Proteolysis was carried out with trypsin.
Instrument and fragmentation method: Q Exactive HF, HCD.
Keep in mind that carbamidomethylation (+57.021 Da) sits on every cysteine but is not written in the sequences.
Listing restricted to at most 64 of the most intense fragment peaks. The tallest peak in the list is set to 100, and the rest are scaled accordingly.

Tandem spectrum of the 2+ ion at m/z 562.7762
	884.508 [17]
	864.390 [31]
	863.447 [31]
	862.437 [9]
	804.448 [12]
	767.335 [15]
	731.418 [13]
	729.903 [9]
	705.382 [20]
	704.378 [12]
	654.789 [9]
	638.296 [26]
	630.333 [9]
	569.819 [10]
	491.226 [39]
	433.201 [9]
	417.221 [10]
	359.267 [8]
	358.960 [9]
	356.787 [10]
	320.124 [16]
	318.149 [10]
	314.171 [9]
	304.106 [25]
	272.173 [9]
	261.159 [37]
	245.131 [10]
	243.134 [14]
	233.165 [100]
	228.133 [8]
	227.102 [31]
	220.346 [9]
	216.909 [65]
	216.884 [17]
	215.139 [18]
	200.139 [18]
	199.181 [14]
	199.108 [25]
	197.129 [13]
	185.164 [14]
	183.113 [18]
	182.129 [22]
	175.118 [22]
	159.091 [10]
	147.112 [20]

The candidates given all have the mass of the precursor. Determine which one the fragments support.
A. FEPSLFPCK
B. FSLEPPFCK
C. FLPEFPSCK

Option: C; peptide: FLPEFPSCK. Number of matched b and y ions: 1 for A, 1 for B and 6 for C.

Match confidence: 0.99
Peak labels: 147.11 = y1, 233.17 = a2, 261.16 = b2, 491.23 = y4, 638.30 = y5, 767.34 = y6, 864.39 = y7